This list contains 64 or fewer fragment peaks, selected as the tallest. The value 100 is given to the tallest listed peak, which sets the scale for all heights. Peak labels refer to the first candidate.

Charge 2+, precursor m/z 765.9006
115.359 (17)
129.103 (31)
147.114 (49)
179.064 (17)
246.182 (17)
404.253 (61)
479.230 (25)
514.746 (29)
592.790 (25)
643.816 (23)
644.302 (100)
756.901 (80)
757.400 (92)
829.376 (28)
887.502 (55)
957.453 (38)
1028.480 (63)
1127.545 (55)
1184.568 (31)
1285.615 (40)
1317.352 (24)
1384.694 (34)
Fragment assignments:
147.114  y(1)+ +K
246.182  y(2)+ +V
404.253  y(4)+ +GT
887.502  y(10)+
644.302  b(6)+
829.376  b(8)+ +NA
957.453  b(10)+ +GA
479.230  b(10)++
1028.480  b(11)+ +A
514.746  b(11)++
1127.545  b(12)+ +V
1184.568  b(13)+ +G
592.790  b(13)++
1285.615  b(14)+ +T
1384.694  b(15)+ +V
129.103  y(1)-H2O+
756.901  precursor-H2O++
757.400  precursor-NH3++
Best match: SRSPTDNAGAAVGTVK (near certain, 99%)
PTMs: none; Precursor error: +4.5 ppm; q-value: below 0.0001; Protein match: Cytochrome bo(3) ubiquinol oxidase subunit 4 (cyoD, A0A4P6HI75); Measured neutral mass: 1529.787 Da

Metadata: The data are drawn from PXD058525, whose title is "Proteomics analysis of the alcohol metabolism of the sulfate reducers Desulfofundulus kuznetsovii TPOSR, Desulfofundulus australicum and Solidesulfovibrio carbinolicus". Experimental condition: material: cells; genotype: wild type; treatment: electron donor: ethanol; dose: 20 mM; medium: sulfate basal medium with cobalt and vitamin B12; time: mid-exponential phase. Proteolysis: trypsin. The instrument was Orbitrap Exploris 480, and the fragmentation method was HCD.